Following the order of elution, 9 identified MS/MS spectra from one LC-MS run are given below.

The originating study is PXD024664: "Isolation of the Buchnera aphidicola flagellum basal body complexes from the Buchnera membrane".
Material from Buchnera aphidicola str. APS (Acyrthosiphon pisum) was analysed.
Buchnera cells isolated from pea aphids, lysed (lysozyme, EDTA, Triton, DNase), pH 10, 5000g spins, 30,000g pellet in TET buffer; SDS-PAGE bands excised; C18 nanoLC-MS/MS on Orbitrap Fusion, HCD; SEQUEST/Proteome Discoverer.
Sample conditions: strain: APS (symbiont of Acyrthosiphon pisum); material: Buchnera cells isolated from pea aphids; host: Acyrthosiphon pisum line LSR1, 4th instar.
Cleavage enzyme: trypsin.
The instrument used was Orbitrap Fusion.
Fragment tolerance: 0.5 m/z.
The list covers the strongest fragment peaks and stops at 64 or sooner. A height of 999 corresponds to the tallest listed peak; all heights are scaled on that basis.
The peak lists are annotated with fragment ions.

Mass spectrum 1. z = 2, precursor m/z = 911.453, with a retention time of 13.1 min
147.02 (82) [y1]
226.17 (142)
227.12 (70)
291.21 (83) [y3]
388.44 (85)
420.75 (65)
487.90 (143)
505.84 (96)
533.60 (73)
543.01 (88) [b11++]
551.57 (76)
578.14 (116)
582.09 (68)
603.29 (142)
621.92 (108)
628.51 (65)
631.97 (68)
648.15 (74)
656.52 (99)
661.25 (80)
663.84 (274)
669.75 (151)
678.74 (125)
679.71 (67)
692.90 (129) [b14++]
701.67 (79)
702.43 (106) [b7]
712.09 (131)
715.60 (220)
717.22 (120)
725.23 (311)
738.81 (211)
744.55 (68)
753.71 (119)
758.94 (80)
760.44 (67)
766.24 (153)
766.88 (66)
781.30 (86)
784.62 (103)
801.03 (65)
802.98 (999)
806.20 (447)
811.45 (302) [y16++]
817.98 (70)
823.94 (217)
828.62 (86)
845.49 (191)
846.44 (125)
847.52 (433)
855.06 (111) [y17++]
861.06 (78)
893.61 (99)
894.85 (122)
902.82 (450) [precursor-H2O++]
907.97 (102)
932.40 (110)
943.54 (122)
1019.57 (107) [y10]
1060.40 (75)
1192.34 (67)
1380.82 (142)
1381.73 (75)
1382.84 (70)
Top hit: LSHGGHLTHGSSVNFSGK
Match probability: 0.90
Mods: none
Formula: C78H120N26O25
Calculated mass: 1820.8918 Da

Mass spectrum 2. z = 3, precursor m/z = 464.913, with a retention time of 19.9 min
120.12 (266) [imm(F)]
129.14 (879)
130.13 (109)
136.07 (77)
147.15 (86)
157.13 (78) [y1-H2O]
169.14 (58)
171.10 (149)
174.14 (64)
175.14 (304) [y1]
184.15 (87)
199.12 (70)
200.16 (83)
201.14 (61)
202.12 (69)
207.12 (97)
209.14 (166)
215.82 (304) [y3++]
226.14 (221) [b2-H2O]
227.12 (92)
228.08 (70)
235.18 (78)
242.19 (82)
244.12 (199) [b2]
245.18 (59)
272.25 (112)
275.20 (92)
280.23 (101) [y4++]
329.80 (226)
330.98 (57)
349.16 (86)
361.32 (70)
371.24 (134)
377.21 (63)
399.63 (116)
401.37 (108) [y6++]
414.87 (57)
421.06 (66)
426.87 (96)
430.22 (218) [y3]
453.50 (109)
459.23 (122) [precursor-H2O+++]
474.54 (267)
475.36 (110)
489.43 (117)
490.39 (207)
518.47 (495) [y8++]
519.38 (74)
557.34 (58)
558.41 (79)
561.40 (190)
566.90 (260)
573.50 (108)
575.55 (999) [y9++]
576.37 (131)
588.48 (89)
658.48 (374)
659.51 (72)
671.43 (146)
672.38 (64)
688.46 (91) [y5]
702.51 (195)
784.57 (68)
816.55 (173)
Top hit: DKNSFIEEVRR
Match probability: 0.99
Mods: none
Formula: C59H97N19O20
Calculated mass: 1391.7157 Da

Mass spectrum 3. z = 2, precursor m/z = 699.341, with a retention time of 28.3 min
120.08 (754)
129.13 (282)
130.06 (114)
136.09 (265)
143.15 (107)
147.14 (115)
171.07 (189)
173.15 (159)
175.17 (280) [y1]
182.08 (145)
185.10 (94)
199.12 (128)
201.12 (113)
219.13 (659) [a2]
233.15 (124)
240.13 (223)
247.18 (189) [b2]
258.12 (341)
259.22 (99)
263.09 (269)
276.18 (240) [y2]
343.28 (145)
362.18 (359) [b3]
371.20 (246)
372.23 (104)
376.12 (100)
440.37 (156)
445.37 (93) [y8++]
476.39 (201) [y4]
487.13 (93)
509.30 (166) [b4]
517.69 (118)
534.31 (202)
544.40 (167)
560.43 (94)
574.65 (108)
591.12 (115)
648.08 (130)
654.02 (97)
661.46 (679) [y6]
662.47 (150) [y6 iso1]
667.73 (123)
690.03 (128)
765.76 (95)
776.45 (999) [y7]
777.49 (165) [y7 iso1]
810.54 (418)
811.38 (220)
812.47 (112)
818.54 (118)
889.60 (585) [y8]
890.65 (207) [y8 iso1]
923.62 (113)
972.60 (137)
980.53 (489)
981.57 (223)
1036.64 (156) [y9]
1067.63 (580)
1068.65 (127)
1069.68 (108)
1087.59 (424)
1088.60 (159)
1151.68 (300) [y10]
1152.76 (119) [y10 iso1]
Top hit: FVDM[Oxidation]IDGQSITR
Match probability: 0.99
Mods: oxidation on M4
Formula: C59H96N16O21S
Calculated mass: 1396.6657 Da

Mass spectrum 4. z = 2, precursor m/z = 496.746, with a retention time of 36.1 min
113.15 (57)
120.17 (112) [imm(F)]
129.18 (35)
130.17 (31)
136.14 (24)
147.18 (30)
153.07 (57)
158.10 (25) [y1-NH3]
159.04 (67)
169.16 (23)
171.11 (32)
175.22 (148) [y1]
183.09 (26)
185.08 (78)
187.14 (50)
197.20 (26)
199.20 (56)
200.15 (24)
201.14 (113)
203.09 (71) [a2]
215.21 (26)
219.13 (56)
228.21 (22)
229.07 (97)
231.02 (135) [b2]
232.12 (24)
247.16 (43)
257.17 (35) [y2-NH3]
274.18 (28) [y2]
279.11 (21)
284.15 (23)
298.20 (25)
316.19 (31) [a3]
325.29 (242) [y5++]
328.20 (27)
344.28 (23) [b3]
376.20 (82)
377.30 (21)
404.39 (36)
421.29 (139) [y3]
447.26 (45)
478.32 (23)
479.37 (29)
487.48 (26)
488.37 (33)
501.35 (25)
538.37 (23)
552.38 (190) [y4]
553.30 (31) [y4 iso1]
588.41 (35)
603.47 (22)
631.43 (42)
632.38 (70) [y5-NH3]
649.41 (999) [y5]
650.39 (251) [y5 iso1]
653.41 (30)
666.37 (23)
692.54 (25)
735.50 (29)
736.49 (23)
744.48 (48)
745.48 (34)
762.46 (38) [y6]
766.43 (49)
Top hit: DDIPMFVR
Match probability: 0.99
Mods: none
Formula: C44H69N11O13S
Calculated mass: 991.4797 Da

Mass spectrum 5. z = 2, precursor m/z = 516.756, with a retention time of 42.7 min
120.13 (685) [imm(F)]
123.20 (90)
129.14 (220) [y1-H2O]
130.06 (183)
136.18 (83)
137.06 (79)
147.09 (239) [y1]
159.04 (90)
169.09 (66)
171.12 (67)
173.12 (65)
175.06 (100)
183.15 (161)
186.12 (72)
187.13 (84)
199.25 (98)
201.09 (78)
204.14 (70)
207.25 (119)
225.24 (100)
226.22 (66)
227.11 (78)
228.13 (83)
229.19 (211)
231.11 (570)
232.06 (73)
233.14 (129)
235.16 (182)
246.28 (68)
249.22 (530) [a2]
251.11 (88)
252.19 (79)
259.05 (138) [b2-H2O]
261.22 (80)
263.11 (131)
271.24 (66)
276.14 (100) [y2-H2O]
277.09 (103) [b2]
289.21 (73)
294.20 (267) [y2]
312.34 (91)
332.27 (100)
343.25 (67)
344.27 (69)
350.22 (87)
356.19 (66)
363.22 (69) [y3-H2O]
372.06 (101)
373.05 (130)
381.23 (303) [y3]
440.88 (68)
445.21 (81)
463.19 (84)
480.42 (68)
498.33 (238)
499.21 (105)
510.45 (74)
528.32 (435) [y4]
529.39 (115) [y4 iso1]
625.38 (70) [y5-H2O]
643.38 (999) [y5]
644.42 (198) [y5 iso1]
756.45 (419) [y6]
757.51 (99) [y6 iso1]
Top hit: EFIDFSFK
Match probability: 0.99
Mods: none
Formula: C51H69N9O14
Calculated mass: 1031.4964 Da

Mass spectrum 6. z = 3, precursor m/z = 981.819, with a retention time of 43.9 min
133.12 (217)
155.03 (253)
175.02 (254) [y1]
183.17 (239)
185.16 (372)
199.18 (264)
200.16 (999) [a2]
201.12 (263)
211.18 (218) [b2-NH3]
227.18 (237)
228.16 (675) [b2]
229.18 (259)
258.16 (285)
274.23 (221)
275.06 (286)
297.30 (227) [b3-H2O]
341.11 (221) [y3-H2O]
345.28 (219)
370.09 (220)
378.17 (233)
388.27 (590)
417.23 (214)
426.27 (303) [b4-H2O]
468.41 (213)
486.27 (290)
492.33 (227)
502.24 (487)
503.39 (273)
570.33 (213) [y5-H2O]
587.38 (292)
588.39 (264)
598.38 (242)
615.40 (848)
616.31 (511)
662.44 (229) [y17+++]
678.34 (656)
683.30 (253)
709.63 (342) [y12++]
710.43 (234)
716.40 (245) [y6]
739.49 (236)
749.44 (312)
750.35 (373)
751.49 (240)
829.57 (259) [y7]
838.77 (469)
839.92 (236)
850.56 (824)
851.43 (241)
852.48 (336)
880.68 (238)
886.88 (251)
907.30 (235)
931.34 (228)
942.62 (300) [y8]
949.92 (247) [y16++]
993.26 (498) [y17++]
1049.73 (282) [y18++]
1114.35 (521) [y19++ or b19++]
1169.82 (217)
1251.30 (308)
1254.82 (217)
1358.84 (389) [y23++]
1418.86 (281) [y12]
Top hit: NLSEC[Carbamidomethyl]IEISNMYAPEHLIIQTQSPR
Match probability: 0.90
Mods: carbamidomethylation on C5
Formula: C126H203N35O42S2
Calculated mass: 2942.4266 Da

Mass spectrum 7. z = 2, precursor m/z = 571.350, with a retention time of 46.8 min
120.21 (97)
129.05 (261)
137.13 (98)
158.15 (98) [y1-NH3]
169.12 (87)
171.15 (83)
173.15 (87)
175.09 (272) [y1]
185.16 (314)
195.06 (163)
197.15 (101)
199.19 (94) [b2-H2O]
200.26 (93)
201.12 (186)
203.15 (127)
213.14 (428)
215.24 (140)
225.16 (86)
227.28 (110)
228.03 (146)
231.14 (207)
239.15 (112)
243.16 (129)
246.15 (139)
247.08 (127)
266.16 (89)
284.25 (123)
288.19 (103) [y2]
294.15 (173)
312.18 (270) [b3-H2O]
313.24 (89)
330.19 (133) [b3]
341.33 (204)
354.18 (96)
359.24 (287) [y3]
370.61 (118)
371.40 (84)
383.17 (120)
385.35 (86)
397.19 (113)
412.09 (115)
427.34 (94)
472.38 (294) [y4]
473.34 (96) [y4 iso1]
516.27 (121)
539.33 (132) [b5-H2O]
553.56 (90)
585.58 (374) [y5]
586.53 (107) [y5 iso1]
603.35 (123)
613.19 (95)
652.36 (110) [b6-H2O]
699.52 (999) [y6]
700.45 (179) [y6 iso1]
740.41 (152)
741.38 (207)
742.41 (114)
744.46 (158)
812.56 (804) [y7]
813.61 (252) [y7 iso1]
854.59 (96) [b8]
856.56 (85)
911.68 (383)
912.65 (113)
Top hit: ESILNLLALR
Match probability: 0.99
Mods: none
Formula: C51H92N14O15
Calculated mass: 1140.6867 Da

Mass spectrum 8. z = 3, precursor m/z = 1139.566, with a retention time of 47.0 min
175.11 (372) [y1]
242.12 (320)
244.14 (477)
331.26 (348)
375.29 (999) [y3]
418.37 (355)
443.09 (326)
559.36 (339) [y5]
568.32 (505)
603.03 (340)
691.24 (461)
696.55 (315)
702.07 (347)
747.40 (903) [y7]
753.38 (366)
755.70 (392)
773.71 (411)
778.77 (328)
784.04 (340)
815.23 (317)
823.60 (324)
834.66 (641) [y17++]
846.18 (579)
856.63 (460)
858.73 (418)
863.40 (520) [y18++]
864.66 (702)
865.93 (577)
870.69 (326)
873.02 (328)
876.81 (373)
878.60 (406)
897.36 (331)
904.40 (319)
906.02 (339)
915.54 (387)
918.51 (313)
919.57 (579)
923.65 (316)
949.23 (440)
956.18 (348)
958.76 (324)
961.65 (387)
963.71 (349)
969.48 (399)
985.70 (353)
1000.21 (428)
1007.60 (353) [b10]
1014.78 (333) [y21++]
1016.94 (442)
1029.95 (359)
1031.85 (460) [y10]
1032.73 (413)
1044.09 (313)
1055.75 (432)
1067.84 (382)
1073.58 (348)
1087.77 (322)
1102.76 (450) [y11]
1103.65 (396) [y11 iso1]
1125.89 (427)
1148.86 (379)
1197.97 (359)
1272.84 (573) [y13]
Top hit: TPGHPETGETPGVETTTGPLGQGLANAVGMAIAER
Match probability: 0.90
Mods: none
Formula: C144H234N42O52S
Calculated mass: 3415.6678 Da

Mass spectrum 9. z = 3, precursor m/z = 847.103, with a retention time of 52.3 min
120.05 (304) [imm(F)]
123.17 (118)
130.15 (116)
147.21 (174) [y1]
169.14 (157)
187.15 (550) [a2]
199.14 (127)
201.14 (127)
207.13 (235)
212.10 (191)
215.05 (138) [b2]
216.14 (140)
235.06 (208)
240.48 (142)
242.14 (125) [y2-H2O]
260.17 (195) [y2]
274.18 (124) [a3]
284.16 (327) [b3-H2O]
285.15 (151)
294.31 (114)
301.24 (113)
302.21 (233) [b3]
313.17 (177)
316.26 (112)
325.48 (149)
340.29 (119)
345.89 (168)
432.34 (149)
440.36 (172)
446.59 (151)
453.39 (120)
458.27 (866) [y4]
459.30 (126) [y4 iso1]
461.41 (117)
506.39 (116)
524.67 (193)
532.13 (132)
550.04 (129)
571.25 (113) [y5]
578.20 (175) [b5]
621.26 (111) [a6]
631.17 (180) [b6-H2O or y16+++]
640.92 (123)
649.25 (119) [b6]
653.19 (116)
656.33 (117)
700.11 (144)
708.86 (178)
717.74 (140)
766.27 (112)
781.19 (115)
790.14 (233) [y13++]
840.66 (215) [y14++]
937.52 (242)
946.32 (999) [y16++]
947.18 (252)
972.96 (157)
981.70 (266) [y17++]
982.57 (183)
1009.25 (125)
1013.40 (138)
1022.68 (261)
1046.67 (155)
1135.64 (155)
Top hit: DVSFEAPNTPNIFHVNWIPTIK
Match probability: 0.90
Mods: none
Formula: C119H175N29O33
Calculated mass: 2538.2907 Da